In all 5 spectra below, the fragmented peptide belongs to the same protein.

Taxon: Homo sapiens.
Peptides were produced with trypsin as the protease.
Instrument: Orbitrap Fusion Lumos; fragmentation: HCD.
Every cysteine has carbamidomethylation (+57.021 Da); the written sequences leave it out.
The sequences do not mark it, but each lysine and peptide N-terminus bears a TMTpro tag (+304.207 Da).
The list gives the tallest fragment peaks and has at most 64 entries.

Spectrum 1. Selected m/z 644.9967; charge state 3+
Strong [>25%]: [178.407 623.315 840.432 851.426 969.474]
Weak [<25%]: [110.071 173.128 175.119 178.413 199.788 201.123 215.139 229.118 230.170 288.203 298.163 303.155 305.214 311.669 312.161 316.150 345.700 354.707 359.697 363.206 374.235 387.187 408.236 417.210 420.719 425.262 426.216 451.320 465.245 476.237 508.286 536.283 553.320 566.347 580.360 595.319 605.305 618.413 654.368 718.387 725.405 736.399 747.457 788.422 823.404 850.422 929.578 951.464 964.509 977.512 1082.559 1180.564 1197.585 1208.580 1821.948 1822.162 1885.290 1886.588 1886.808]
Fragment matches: 175.119: y1 +R; 288.203: y2 +L; 425.262: y3 +H; 553.320: y4 +Q; 654.368: y5 +T; 725.405: y6 +A; 363.206: y6^2+; 840.432: y7 +D; 420.719: y7^2+; 969.474: y8 +E; 1082.559: y9 +I; 1197.585: y10 +D; 465.245: b1 +C; 536.283: b2 +A; 623.315: b3 +S; 736.399: b4 +I; 851.426: b5 +D; 964.509: b6 +I; 1208.580: b8 +ED; 408.236: y3-NH3; 951.464: y8-H2O; 476.237: y8-H2O^2+; 1180.564: y10-NH3; 605.305: b3-H2O; 718.387: b4-H2O; 508.286: a2; 595.319: a3; 173.128: internal SI-CO; 201.123: internal SI; 229.118: internal ID; 316.150: internal SID; 387.187: internal ASID; 110.071: imm(H); 305.214: tag ion
Top hit: CASIDIEDATQHLR
Confidence in the match: confident, 99%
Close rivals: none in contention

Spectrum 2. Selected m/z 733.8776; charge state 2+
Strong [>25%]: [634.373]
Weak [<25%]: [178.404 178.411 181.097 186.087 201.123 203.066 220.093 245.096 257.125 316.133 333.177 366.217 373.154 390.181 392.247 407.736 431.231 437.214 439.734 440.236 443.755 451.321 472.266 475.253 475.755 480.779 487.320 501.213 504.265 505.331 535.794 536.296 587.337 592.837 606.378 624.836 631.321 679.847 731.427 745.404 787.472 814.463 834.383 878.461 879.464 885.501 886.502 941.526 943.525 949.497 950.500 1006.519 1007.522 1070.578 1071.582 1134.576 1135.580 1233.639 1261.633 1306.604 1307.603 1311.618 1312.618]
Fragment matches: 220.093: y2 +SN; 333.177: y3 +L; 392.247: b1 +S; 505.331: b2 +L; 634.373: b3 +E; 731.427: b4 +P; 878.461: b5 +M[+15.9949]; 949.497: b6 +A; 1006.519: b7 +G; 1134.576: b8 +Q; 203.066: y2-NH3; 487.320: b2-H2O; 814.463: b5-CH4SO; 885.501: b6-CH4SO; 1070.578: b8-CH4SO; 606.378: a3; 257.125: internal AGQ; 316.133: internal PM[+15.9949]A; 373.154: internal PM[+15.9949]AG; 501.213: internal PM[+15.9949]AGQ; 950.500: b6 isotope
Top hit: SLEPM[+15.9949]AGQLSN
Confidence in the match: confident, 99%
Close rivals: none in contention

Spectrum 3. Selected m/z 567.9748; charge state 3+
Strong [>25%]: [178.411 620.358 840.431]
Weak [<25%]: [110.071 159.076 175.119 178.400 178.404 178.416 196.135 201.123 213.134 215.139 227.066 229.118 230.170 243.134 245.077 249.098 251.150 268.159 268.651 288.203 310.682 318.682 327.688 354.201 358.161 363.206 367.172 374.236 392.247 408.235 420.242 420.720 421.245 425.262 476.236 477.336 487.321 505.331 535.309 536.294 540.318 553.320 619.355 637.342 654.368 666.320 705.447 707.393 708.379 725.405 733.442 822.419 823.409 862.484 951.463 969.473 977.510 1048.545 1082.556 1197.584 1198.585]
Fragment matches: 175.119: y1 +R; 288.203: y2 +L; 425.262: y3 +H; 213.134: y3^2+; 553.320: y4 +Q; 654.368: y5 +T; 327.688: y5^2+; 725.405: y6 +A; 363.206: y6^2+; 840.431: y7 +D; 420.720: y7^2+; 969.473: y8 +E; 1082.556: y9 +I; 1197.584: y10 +D; 392.247: b1 +S; 505.331: b2 +I; 620.358: b3 +D; 733.442: b4 +I; 862.484: b5 +E; 977.510: b6 +D; 1048.545: b7 +A; 408.235: y3-NH3; 535.309: y4-H2O; 536.294: y4-NH3; 268.651: y4-NH3^2+; 637.342: y5-NH3; 318.682: y5-H2O^2+; 707.393: y6-H2O; 708.379: y6-NH3; 354.201: y6-H2O^2+; 822.419: y7-H2O; 823.409: y7-NH3; 951.463: y8-H2O; 476.236: y8-H2O^2+; 487.321: b2-H2O; 477.336: a2; 705.447: a4; 201.123: internal ID-CO; 215.139: internal IE-CO; 227.066: internal ED-H2O; 229.118: internal ID; 243.134: internal IE; 245.077: internal ED; 251.150: internal HL; 358.161: internal DIE; 367.172: internal TQH; 110.071: imm(H); 1198.585: y10 isotope
Top hit: SIDIEDATQHLR
Confidence in the match: confident, 99%
Close rivals: none in contention

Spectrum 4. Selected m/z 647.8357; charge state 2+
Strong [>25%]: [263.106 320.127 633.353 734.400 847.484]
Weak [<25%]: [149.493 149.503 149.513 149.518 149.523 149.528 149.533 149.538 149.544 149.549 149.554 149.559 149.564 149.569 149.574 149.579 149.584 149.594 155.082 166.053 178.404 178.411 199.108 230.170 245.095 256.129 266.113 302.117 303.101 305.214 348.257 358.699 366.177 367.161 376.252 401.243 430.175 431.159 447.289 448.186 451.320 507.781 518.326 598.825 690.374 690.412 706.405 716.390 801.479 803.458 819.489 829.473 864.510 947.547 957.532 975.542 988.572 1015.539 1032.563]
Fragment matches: 166.053: y1 +M[+15.9949]; 263.106: y2 +P; 320.127: y3 +G; 448.186: y4 +Q; 376.252: b1 +A; 447.289: b2 +A; 518.326: b3 +A; 633.353: b4 +D; 734.400: b5 +T; 847.484: b6 +L; 975.542: b7 +Q; 1032.563: b8 +G; 199.108: y2-CH4SO; 245.095: y2-H2O; 256.129: y3-CH4SO; 302.117: y3-H2O; 430.175: y4-H2O; 431.159: y4-NH3; 716.390: b5-H2O; 829.473: b6-H2O; 957.532: b7-H2O; 1015.539: b8-NH3; 348.257: a1; 706.405: a5; 819.489: a6; 947.547: a7; 155.082: internal GP; 305.214: tag ion
Top hit: AAADTLQGPM[+15.9949]
Confidence in the match: confident, 99%
Close rivals: none in contention

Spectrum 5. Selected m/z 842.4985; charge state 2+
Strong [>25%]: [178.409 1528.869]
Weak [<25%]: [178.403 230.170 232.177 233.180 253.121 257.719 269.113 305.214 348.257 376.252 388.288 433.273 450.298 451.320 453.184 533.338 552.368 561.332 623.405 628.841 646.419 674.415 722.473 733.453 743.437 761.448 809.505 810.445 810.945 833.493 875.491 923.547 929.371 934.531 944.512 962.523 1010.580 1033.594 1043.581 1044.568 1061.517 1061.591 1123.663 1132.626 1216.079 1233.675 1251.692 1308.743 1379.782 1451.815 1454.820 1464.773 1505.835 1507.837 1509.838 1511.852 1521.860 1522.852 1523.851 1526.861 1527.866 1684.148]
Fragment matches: 451.320: y1 +K; 552.368: y2 +T; 623.405: y3 +A; 722.473: y4 +V; 809.505: y5 +S; 923.547: y6 +N; 1010.580: y7 +S; 1123.663: y8 +L; 1308.743: y10 +GQ; 376.252: b1 +A; 433.273: b2 +G; 561.332: b3 +Q; 674.415: b4 +L; 761.448: b5 +S; 875.491: b6 +N; 962.523: b7 +S; 1061.591: b8 +V; 1132.626: b9 +A; 1233.675: b10 +T; 743.437: b5-H2O; 944.512: b7-H2O; 1043.581: b8-H2O; 1044.568: b8-NH3; 348.257: a1; 533.338: a3; 646.419: a4; 733.453: a5; 934.531: a7; 1033.594: a8; 833.493: parent-H2O^2+; 305.214: tag ion
Top hit: AGQLSNSVATK
Confidence in the match: confident, 99%
Close rivals: none in contention

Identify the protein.
Enhancer of mRNA-decapping protein 4 (EDC4, Q6P2E9).

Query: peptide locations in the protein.
CASIDIEDATQHLR (4-17), SIDIEDATQHLR (6-17), SLEPMAGQLSN (1058-1068), AGQLSNSVATK (1063-1073), AAADTLQGPM (1101-1110).

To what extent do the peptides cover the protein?
Coverage by residue: 40 of 1401 (3%).